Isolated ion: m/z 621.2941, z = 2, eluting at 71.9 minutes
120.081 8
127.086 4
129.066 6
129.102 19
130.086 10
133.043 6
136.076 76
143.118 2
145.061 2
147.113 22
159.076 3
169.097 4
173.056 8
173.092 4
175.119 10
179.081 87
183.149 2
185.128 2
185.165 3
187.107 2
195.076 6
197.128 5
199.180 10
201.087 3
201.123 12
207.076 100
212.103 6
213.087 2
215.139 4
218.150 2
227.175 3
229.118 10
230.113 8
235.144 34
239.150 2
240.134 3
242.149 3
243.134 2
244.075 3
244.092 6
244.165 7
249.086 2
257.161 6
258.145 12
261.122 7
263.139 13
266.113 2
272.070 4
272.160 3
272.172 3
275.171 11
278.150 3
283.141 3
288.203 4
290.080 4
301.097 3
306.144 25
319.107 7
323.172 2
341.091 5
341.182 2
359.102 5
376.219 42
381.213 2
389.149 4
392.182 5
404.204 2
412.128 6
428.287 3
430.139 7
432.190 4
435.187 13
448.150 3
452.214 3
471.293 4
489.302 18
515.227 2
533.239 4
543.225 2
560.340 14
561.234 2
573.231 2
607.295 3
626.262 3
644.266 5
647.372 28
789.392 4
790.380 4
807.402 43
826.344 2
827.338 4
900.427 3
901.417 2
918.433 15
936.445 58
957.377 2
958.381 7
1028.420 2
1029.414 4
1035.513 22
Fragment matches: 207.076 b(1); 179.081 a(1); 136.076 Imm-Y; 936.445 y(8); 807.402 y(7); 376.219 y(3); 647.372 y(6); 306.144 b(2); 1035.513 y(9); 147.113 y(1); 129.102 y(1)-18; 489.302 y(4); 918.433 y(8)-18; 560.340 y(5); 435.187 b(3); 258.145 y(2)-17; 201.123 int. VE-28; 275.171 y(2); 130.086 y(1)-17; 229.118 int. VE; 230.113 int. TQ; 319.107 int. C[+57.0215]SA; 212.103 int. TQ-18; 133.043 Imm-C(cam); 257.161 y(2)-18; 197.128 int. LT-18; 272.070 int. EC[+57.0215]-18; 790.380 y(7)-17; 389.149 int. VEC[+57.0215]; 432.190 int. C[+57.0215]SAL; 290.080 int. EC[+57.0215]; 215.139 int. LT; 471.293 y(4)-18; 789.392 y(7)-18; 448.150 int. EC[+57.0215]SA; 159.076 int. SA; 278.150 a(2); 301.097 int. C[+57.0215]SA-18; 272.160 y(5)-17^2+; 185.128 int. AL; 404.204 y(7)^2+
Leading candidate: [+43.0058]-YVEC[+57.0215]SALTQK (prob. 0.90)
PTMs: carbamylation on the N-terminus and carbamidomethylation on C4; Chemical formula: C52H84N14O19S; Calculated monoisotopic mass: 1240.5758 Da; Error: -1.7 ppm; Backbone bonds with an ion: 9 of 9; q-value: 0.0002

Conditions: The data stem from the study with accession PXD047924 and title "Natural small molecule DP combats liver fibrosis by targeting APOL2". Species sampled: Homo sapiens. Sample details: strain: LX-2; material: hepatic stellate cells (live-cell labeling); comparison: 20 µM DP-PT probe versus 20 µM DP-PT probe plus 100 µM DP. Enzymatic digestion was performed using trypsin. Which instrument and fragmentation? Q Exactive and HCD.